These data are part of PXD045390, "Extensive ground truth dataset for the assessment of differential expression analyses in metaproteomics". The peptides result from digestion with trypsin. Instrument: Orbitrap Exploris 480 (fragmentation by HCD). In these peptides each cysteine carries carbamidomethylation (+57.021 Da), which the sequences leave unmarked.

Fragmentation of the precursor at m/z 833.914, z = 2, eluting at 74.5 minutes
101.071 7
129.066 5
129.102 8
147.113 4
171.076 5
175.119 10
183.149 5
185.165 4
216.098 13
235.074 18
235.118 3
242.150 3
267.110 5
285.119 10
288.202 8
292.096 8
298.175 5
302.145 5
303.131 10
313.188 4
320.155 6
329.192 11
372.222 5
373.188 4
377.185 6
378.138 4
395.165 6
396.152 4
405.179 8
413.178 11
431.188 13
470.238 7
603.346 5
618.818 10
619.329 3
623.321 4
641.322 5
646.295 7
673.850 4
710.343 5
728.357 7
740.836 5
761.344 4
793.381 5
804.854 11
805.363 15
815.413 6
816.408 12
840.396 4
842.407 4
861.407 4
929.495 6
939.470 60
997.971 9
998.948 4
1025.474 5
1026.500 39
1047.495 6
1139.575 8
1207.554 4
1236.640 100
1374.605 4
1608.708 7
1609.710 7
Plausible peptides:
  GASSQPISPPVGEMPGR | high
PTMs: none
Elemental formula: C70H115N21O24S
Monoisotopic mass: 1665.8145 Da
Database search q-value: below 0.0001
Observed mass: 1665.813 Da
Residues whose order the peaks leave open: G1-A2, P10-V11, G12-M14, P15-G16
Peak annotations:
m/z 175.119: y1
m/z 329.192: y3
m/z 646.295: y6
m/z 842.407: y8
m/z 939.470: y9
m/z 470.238: y9(2+)
m/z 1026.500: y10
m/z 1139.575: y11
m/z 1236.640: y12
m/z 618.818: y12(2+)
m/z 129.066: b2
m/z 216.098: b3
m/z 303.131: b4
m/z 431.188: b5
m/z 641.322: b7
m/z 728.357: b8
m/z 673.850: y13-18(2+)
m/z 285.119: b4-18
m/z 413.178: b5-18
m/z 623.321: b7-18
m/z 710.343: b8-18
m/z 101.071: a2
m/z 298.175: internal PIS
Looks chimeric with: M(ox)SGLVCLLPHGYEGQGPEHSSAR, charge 3, m/z 833.39; its peaks: b2 235.074, b3 292.096, b4 405.179, y8 840.396, y10 1025.474, y13 1374.605, y15 1608.708